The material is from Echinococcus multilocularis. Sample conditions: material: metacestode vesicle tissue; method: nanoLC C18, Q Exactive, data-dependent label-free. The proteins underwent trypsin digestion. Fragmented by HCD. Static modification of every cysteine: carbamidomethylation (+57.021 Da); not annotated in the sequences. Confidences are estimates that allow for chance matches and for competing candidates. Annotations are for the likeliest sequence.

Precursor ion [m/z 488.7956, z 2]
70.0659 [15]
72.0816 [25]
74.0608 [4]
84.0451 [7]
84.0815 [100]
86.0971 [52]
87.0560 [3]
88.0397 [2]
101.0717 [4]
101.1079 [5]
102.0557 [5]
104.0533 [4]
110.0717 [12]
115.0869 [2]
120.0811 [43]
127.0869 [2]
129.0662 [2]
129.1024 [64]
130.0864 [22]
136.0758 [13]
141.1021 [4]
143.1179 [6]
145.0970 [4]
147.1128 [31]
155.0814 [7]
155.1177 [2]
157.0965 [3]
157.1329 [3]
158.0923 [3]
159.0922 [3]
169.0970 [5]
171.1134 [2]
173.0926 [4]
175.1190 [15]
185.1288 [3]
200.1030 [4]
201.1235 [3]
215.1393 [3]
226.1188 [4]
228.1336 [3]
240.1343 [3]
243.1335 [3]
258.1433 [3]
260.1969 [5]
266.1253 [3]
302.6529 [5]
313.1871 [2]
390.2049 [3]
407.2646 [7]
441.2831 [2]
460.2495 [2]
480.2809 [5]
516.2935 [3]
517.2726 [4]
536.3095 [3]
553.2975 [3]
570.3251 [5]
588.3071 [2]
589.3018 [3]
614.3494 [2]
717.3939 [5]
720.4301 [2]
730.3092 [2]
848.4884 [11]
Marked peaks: 84.0815 is immonium K-NH3, 129.1024 is y(1)-H2O, 86.0971 is immonium L/I, 120.0811 is immonium F, 147.1128 is y(1), 130.0864 is y(1)-NH3, 848.4884 is y(8), 84.0451 is immonium E-H2O, 407.2646 is y(3), 260.1969 is y(2), 169.0970 is b(2)-NH3, 101.1079 is a(1), 480.2809 is precursor-NH3++, 102.0557 is immonium E, 717.3939 is b(7), 570.3251 is b(6), 200.1030 is internal-GAA, 536.3095 is y(4), 553.2975 is b(6)-NH3, 240.1343 is b(3)-NH3, 390.2049 is internal-LEF, 441.2831 is b(5), 313.1871 is internal-GAAL, 720.4301 is y(6)
Putative IDs:
- KGAALEFLK: firm
Error: +1.4 ppm
Explained intensity: 67%
Bond coverage: 6 of 8
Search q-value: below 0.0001
Protein: Stress-induced-phosphoprotein 1 (EmuJ_000264900, A0A087W2F4)
Location: 120-128
Precursor neutral mass: 975.577 Da